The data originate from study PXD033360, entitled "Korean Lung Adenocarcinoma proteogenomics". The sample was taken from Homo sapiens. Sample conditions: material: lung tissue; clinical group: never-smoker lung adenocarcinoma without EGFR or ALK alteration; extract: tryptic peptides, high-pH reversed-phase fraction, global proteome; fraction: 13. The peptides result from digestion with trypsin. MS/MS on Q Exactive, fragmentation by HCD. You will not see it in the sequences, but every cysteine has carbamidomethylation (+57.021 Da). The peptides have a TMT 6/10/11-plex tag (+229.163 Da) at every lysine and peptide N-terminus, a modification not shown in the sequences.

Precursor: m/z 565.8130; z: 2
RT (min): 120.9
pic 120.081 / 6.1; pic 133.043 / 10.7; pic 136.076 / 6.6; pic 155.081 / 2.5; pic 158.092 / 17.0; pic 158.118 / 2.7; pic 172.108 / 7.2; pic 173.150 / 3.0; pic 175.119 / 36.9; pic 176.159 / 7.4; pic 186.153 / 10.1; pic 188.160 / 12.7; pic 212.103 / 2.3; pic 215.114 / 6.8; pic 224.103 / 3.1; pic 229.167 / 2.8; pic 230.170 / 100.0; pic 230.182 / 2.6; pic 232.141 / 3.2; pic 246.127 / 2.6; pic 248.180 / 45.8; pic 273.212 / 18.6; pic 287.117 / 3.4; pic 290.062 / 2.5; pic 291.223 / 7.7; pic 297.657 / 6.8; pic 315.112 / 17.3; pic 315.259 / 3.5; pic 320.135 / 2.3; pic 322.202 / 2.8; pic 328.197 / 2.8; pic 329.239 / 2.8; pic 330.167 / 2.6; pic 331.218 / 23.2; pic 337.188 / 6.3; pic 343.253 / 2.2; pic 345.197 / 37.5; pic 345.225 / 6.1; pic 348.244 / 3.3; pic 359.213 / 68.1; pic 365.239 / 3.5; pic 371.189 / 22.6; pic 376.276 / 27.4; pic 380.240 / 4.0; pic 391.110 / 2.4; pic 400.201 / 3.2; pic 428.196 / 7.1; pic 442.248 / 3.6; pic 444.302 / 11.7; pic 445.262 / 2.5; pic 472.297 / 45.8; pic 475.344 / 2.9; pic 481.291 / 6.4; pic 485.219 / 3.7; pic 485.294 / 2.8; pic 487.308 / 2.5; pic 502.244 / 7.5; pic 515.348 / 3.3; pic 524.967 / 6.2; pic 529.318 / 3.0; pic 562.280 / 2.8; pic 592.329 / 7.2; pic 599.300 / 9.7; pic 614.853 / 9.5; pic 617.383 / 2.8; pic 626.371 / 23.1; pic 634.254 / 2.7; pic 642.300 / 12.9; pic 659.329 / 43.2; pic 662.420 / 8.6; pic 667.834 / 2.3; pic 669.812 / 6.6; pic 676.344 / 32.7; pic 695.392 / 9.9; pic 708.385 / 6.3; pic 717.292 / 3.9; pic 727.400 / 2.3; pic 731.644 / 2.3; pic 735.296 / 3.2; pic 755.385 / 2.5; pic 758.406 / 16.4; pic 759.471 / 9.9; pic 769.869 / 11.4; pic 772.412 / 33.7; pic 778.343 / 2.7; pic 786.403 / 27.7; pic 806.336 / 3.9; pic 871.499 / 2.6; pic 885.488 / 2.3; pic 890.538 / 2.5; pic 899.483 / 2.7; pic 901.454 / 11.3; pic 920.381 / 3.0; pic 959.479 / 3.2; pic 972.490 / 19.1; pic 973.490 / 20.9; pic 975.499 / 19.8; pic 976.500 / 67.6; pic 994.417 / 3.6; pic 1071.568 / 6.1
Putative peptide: ELPGCLGR
Assignment confidence: 0.99
Could also be: n/a
PTMs: only the fixed ones
Explained intensity: 46%
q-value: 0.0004
Protein's organism: Homo sapiens
Order taken from the database: none
What each peak is: C(cam) immonium at 133.043, y(1)-17 at 158.092, y(1) at 175.119, y(2)-17 at 215.114, tag ion at 230.170, y(2) at 232.141, PGC internal at 315.112, y(3)-17 at 328.197, y(6)^2 at 330.167, a(1) at 331.218, y(3) at 345.225, b(1) at 359.213, LPGC internal at 428.196, a(2) at 444.302, b(2) at 472.297, PGCLG internal at 485.219, y(5) at 562.280, b(4) at 626.371, y(6)-17 at 642.300, y(6) at 659.329, y(7)-17 at 755.385, a(5) at 758.406, y(7) at 772.412, b(5) at 786.403, b(6) at 899.483